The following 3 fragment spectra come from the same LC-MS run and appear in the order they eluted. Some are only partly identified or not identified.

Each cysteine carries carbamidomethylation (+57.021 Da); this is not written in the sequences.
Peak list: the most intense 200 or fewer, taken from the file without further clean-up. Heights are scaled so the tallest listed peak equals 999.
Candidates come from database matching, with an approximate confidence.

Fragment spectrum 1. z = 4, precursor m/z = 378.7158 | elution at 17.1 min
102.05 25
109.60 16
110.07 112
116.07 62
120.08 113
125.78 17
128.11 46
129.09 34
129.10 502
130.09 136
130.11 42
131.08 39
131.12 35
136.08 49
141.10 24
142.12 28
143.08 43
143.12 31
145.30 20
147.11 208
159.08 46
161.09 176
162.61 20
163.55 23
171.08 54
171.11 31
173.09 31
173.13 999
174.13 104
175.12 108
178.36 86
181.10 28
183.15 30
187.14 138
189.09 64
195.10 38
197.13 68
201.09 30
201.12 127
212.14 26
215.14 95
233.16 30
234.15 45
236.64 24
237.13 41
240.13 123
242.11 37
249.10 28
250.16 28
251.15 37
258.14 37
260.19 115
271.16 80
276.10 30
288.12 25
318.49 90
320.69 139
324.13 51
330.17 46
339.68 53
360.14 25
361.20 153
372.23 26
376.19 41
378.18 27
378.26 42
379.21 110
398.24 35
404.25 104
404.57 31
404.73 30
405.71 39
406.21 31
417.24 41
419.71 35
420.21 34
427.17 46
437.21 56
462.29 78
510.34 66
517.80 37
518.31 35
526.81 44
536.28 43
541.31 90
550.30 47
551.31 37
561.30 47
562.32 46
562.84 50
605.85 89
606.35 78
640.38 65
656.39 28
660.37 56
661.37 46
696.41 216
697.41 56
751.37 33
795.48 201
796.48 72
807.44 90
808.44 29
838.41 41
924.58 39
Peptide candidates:
#1 SLTSAEKVGEHILK (99%)
Calculated mass: 1510.8355 Da
Share of listed intensity explained: 48%
Protein: A-kinase anchor protein 4 (AKAP4, Q5JQC9)
Residues: 489-502
Identified fragments: 147.11 -> y1 +K, 260.19 -> y2 +L, 187.14 -> y3^2 +I, 510.34 -> y4 +H, 696.41 -> y6 +GE, 795.48 -> y7 +V, 398.24 -> y7^2, 462.29 -> y8^2 +K, 526.81 -> y9^2 +E, 562.32 -> y10^2 +A, 605.85 -> y11^2 +S, 201.12 -> b2 +SL, 129.10 -> y1-H2O, 130.09 -> y1-NH3, 517.80 -> y9-H2O^2, 173.13 -> a2, 288.12 -> int. SAE, 324.13 -> int. GEH, 437.21 -> int. GEHI, 102.05 -> Imm-E, 110.07 -> Imm-H, 130.11 -> y1-H2O iso1, 174.13 -> a2 iso1, 518.31 -> y9-H2O^2 iso1, 606.35 -> y11^2 iso1, 697.41 -> y6 iso1, 796.48 -> y7 iso1

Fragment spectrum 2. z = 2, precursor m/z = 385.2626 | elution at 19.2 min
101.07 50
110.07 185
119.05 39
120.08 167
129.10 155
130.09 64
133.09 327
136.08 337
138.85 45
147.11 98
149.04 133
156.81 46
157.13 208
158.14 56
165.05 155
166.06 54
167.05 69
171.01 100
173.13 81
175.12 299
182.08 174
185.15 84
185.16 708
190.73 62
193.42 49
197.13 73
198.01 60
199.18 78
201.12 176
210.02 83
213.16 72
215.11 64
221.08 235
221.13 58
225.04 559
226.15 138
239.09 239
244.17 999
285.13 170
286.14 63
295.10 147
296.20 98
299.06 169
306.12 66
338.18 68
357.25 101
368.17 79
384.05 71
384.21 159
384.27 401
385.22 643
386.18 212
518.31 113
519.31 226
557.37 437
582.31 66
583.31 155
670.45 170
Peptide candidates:
#1 VISLLPK (80%)
Identified fragments: 147.11 -> y1 +K, 244.17 -> y2 +P, 357.25 -> y3 +L, 557.37 -> y5 +SL, 670.45 -> y6 +I, 213.16 -> b2 +VI, 129.10 -> y1-H2O, 130.09 -> y1-NH3, 226.15 -> y2-H2O, 185.16 -> a2

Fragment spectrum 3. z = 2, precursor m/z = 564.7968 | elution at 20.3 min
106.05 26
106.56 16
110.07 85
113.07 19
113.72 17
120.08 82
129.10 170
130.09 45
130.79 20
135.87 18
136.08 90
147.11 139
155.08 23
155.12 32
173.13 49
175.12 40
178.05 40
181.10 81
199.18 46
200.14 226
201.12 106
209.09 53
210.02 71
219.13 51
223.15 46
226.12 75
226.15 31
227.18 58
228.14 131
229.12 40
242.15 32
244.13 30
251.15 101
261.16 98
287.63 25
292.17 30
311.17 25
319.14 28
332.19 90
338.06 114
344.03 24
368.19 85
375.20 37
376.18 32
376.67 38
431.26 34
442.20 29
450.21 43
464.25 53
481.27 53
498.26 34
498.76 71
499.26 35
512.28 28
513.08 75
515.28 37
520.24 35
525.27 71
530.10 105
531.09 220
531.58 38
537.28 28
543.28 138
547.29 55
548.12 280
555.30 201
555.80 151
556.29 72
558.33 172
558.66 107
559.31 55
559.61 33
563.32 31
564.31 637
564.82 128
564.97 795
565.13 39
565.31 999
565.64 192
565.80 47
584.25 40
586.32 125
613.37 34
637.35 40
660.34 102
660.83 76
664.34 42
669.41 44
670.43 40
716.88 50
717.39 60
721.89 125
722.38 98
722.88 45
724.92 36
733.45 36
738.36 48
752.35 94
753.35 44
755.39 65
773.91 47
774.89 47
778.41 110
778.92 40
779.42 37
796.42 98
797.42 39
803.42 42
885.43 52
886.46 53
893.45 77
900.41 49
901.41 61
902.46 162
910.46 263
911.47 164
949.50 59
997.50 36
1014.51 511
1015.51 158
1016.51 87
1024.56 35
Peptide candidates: not identified

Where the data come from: Organism(s): Homo sapiens. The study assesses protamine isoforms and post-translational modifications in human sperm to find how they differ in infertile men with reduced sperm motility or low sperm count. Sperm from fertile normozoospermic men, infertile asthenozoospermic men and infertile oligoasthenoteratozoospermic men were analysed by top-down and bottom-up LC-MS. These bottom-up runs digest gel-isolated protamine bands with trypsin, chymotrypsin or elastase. Sample details: material: sperm; extract: acid-extracted protamines, gel bands of protamine 1 and 2. Digestion protease: trypsin. Data were collected on Orbitrap Fusion Lumos.